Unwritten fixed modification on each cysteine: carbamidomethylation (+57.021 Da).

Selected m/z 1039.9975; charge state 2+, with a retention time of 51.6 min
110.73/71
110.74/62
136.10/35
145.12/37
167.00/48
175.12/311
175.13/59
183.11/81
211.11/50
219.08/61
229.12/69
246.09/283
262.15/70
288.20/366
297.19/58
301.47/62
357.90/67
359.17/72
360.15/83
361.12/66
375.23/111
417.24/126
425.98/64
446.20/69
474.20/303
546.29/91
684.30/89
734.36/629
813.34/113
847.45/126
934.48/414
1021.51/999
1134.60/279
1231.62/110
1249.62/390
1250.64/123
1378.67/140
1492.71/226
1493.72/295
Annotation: {"175.12": "y1 +R", "288.20": "y2 +L", "417.24": "y3 +E", "546.29": "y4 +E", "734.36": "y6 +ST", "847.45": "y7 +L", "934.48": "y8 +S", "1021.51": "y9 +S", "1134.60": "y10 +I", "1249.62": "y11 +D", "1378.67": "y12 +E", "1492.71": "y13 +N", "229.12": "b2 +LD", "360.15": "b3 +M", "474.20": "b4 +N", "1231.62": "y11-H2O", "211.11": "b2-H2O", "684.30": "b6-NH3", "813.34": "b7-NH3", "446.20": "a4", "246.09": "internal MN", "359.17": "internal MNL", "361.12": "internal DMN", "1493.72": "y13 iso1"}
ID: LDMNLNEDISSLSTEELR
Chance of being right: 99%
Other possibilities: -
Error: -1.6 ppm
Intensity explained: 85%
Cleavages seen: 15 of 17
Stretches of unproven order: L1-D2, S13-T14

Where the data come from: The sample under study is from Homo sapiens. The peptides result from digestion with trypsin. Fragmentation mode: HCD.